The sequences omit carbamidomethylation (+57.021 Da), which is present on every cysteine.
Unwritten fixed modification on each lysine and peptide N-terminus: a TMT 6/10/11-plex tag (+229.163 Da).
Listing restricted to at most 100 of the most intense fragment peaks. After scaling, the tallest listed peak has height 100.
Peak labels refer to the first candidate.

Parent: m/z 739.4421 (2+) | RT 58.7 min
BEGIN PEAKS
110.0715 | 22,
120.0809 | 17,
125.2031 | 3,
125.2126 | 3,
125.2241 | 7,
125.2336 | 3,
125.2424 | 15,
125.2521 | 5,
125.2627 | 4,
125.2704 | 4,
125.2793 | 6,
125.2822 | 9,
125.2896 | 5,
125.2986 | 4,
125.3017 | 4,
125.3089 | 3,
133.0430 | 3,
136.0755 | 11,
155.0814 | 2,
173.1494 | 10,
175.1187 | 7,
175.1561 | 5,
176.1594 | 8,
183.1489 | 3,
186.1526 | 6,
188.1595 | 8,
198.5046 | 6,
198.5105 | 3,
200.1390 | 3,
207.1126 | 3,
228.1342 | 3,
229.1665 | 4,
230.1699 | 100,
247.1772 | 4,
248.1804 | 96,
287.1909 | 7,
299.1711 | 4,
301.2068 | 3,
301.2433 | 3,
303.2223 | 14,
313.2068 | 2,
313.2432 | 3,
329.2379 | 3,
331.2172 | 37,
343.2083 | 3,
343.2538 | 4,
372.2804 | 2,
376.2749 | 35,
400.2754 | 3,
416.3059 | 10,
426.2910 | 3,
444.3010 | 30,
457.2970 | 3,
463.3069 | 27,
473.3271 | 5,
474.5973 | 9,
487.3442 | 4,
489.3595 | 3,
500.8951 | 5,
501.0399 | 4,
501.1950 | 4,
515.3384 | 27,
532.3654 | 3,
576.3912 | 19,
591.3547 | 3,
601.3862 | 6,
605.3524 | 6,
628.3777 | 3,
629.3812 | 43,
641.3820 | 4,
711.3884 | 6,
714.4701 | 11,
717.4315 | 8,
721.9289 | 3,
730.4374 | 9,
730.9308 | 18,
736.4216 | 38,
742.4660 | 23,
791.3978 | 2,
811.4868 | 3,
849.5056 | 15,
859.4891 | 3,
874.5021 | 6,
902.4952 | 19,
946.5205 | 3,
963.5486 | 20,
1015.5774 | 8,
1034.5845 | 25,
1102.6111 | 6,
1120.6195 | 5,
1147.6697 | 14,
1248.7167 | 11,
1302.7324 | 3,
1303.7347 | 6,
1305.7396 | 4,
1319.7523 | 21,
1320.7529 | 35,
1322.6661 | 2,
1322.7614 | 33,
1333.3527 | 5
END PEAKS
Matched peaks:
- Imm-C(cam), 133.0430
- int(NI-CO), 200.1390
- int(NI), 228.1342
- intact tag, 230.1699
- int(LAN), 299.1711
- a1, 303.2223
- b1, 331.2172
- y1, 376.2749
- a2, 416.3059
- b2-H2O, 426.2910
- b2, 444.3010
- y2, 463.3069
- a3, 487.3442
- b3, 515.3384
- y3, 576.3912
- a4, 601.3862
- b4, 629.3812
- a5, 714.4701
- precursor-H2O(2+), 730.4374
- precursor-NH3(2+), 730.9308
- y4, 736.4216
- b5, 742.4660
- y5, 849.5056
- a6, 874.5021
- b6, 902.4952
- y6-NH3, 946.5205
- y6, 963.5486
- b7, 1015.5774
- y7, 1034.5845
- b8, 1102.6111
- y8, 1147.6697
Proposed sequence: TLANICLSK
Posterior probability: 99%
Alternative assignments: none in contention
Formula: C59[13C]8H118N14[15N]2O18S | Monoisotopic mass: 1476.8740 Da | Precursor error: -2.9 ppm | Explained intensity: 53% | Bond coverage: 8 of 8 | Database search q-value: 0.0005

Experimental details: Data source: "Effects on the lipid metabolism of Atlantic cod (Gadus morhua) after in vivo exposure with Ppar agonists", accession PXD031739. The sample derives from Gadus morhua. Proteolysis was carried out with trypsin. Fragmentation: HCD; instrument: Q Exactive.